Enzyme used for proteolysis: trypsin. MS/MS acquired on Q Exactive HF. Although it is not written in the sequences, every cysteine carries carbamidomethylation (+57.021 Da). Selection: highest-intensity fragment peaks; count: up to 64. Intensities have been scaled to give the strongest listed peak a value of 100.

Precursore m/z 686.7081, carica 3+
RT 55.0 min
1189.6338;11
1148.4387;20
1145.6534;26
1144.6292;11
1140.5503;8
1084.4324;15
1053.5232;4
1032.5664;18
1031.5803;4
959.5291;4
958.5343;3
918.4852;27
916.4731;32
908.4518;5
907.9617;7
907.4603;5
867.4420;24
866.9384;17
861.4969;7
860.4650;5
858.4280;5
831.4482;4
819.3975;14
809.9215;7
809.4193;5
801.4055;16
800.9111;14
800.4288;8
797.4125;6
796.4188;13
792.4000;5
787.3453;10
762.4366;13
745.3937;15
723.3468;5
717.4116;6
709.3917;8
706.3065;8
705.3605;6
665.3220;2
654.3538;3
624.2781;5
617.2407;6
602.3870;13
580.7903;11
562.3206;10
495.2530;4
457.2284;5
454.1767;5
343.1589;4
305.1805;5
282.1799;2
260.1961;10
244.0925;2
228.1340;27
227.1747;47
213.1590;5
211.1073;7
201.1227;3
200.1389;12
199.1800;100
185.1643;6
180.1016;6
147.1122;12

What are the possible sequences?
  LIVDQN[Deamidated]GKGTISNDGATILK [high, 95%]

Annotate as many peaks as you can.
m/z 147.1122: y1
m/z 185.1643: internal IV-CO
m/z 199.1800: a2
m/z 201.1227: internal IS
m/z 213.1590: internal IV
m/z 227.1747: b2
m/z 244.0925: internal DQ
m/z 260.1961: y2
m/z 343.1589: internal VDQ
m/z 602.3870: y6
m/z 717.4116: y7
m/z 745.3937: y15^2
m/z 800.4288: y16-H2O^2
m/z 800.9111: y16-NH3^2
m/z 801.4055: y16-NH3^2 13C
m/z 809.4193: y16^2
m/z 809.9215: y16^2 13C
m/z 831.4482: y8
m/z 858.4280: y17-NH3^2
m/z 866.9384: y17^2
m/z 867.4420: y17^2 13C
m/z 907.4603: y18-H2O^2
m/z 907.9617: y18-NH3^2
m/z 916.4731: y18^2
m/z 918.4852: y9
m/z 1031.5803: y10
m/z 1189.6338: y12

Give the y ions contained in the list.
y1, y2, y6, y7, y8, y9, y10, y12, y15, y16, y17 and y18.